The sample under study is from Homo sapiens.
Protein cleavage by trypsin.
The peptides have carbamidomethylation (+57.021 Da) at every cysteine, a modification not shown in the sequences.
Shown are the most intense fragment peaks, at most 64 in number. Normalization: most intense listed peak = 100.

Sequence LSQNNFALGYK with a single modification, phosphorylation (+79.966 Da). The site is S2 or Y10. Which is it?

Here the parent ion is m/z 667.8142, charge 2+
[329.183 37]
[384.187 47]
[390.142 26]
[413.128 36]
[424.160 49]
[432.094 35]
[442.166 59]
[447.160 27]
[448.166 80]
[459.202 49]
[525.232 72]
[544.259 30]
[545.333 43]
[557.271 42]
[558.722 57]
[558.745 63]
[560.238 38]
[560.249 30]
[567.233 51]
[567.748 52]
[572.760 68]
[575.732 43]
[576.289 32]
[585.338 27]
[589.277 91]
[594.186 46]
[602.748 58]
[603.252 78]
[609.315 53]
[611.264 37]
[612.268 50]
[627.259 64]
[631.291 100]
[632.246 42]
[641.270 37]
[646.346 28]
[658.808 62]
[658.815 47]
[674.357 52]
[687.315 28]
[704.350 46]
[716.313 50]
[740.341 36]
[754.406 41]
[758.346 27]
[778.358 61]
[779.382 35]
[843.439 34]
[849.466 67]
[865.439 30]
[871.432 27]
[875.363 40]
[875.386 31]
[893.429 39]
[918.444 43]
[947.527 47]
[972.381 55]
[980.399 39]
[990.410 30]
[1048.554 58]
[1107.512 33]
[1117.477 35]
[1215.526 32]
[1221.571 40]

It is Y10, and not S2, that fits y9^2 at 567.748, y5 at 631.291 and y6 at 778.358. Site = Y10; peptide = LSQNNFALGY[+79.9663]K.

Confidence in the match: 0.99
Labelled peaks:
b3	329.183
y2	390.142
y3	447.160
b5	557.271
y4	560.249
y9^2	567.748
y10-17^2	602.748
y10-17^2+i	603.252
y10^2	611.264
y5	631.291
precursor-18^2	658.808
b6-17	687.315
b7-17	758.346
y6	778.358
b8-17	871.432
y7-17	875.363
y9-17	1117.477